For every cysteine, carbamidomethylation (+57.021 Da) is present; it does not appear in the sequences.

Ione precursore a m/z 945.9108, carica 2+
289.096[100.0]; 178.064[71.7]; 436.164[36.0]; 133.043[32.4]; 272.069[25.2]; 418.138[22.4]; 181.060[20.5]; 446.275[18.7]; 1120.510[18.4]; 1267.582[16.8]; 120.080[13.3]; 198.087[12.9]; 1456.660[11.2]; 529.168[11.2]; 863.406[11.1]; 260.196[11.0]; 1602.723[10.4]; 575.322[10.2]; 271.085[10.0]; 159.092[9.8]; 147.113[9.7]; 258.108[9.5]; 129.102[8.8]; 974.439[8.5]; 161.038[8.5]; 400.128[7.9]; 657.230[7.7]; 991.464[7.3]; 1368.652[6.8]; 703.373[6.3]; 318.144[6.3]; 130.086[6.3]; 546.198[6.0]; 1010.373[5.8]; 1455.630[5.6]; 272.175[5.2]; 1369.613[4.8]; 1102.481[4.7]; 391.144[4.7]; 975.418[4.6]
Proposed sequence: CQFSTFEQCQEWLK (99%)
Mods: only the fixed ones; Molecular formula: C83H119N21O26S2; Calculated monoisotopic mass: 1889.8077 Da; Precursor mass error: -0.3 ppm; Explained intensity: 68%; Measured neutral mass: 1889.807 Da
Peak assignments:
b2 289.10
b3 436.16
a1 133.04
b2-17 272.07
int. EQC 418.14
y3 446.28
y8 1120.51
y9 1267.58
Imm-F 120.08
y6 863.41
y2 260.20
y12 1602.72
y4 575.32
b2-18 271.09
Imm-W 159.09
y1 147.11
int. EQ 258.11
y1-18 129.10
y7-17 974.44
int. EQC-18 400.13
y7 991.46
y5 703.37
y1-17 130.09
int. EQCQ 546.20

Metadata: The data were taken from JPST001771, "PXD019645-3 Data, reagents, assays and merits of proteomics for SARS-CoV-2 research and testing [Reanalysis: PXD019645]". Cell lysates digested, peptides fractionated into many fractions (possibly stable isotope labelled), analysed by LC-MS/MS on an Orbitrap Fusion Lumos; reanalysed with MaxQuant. Sample conditions: material: cells. Digestion protease: trypsin. MS/MS acquired on Orbitrap Fusion Lumos.